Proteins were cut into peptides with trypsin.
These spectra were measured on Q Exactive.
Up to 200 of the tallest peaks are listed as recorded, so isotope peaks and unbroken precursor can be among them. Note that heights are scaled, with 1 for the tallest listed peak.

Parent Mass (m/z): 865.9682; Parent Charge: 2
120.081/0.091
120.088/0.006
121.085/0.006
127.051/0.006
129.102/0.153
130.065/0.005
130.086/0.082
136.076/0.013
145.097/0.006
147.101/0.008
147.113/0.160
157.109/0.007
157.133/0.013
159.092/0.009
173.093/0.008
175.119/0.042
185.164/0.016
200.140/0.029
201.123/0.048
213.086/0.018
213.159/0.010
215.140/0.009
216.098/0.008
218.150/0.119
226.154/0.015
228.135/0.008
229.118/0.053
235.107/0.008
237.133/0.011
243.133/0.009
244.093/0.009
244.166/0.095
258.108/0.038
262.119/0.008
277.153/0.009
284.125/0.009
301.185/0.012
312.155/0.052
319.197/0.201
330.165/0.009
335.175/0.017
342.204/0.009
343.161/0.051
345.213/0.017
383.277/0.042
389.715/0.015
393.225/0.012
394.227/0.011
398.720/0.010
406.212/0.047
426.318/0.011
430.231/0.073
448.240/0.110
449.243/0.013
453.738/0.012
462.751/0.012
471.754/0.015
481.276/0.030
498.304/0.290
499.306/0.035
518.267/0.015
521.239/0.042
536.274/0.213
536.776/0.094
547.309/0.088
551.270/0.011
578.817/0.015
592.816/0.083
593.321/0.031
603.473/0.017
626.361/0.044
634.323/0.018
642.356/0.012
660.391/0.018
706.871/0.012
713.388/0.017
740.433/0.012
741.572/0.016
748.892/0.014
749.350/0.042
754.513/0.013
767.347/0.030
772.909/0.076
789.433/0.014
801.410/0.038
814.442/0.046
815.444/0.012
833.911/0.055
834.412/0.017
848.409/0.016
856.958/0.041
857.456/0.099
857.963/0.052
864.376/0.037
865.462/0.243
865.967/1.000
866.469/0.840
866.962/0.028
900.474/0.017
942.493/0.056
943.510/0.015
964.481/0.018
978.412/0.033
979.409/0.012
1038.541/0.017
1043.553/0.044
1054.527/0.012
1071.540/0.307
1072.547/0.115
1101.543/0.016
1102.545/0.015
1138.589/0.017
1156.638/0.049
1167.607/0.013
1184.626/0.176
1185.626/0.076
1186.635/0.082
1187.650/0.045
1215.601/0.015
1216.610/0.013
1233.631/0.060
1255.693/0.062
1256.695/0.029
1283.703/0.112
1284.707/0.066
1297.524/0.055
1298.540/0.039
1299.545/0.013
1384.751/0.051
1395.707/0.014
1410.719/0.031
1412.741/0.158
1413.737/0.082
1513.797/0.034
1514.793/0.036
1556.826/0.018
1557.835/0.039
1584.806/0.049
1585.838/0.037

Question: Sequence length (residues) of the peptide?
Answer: Peptide length = 15 residues.

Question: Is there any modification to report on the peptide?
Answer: Negative.

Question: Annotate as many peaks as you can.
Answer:
y(1)-H2O	129.102
y(1)-NH3	130.086
internal TA-CO	145.097
y(1)	147.113
internal TA	173.093
internal IV-CO	185.164
y(2)-H2O	200.140
y(2)-NH3	201.123
internal IV	213.159
internal EI-CO	215.140
internal QS	216.098
y(2)	218.150
internal ID	229.118
internal EI	243.133
internal DQ	244.093
internal QE	258.108
y(3)-H2O	301.185
internal VET-H2O	312.155
y(3)	319.197
internal VET	330.165
internal LID	342.204
b(3)	383.277
b(7)-H2O^2	398.720
y(4)-H2O	430.231
y(4)	448.240
y(4)+i	449.243
b(8)-H2O^2	462.751
b(8)^2	471.754
b(4)-NH3	481.276
b(4)	498.304
b(4)+i	499.306
b(9)^2	536.274
b(9)^2+i	536.776
y(5)	547.309
b(10)^2	592.816
b(10)^2+i	593.321
b(5)	626.361
b(11)^2	642.356
y(6)	660.391
b(12)^2	706.871
b(6)	713.388
y(7)	789.433
b(7)	814.442
b(7)+i	815.444
p-H2O^2	856.958
p-NH3^2	857.456
p-NH3^2+i	857.963
p^2	865.967
p^2+i	866.469
y(8)-NH3	900.474
b(8)	942.493
a(9)	1043.553
b(9)	1071.540
b(9)+i	1072.547
a(10)	1156.638
b(10)-NH3	1167.607
b(10)	1184.626
b(10)+i	1185.626
b(10)+2i	1186.635
y(11)	1233.631
a(11)	1255.693
a(11)+i	1256.695
b(11)	1283.703
b(11)+i	1284.707
b(12)-NH3	1395.707
b(12)	1412.741
b(12)+i	1413.737
b(13)	1513.797
b(13)+i	1514.793
y(14)-H2O	1556.826

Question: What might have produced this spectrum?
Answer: RLIDQSTQEIVETAK
Certainty: 99%
Runners-up: none

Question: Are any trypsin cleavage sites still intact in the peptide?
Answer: The chain stayed uncut after R1, which makes 1.

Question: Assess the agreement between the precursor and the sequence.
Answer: Computed m/z 865.9678, giving +0.5 ppm error.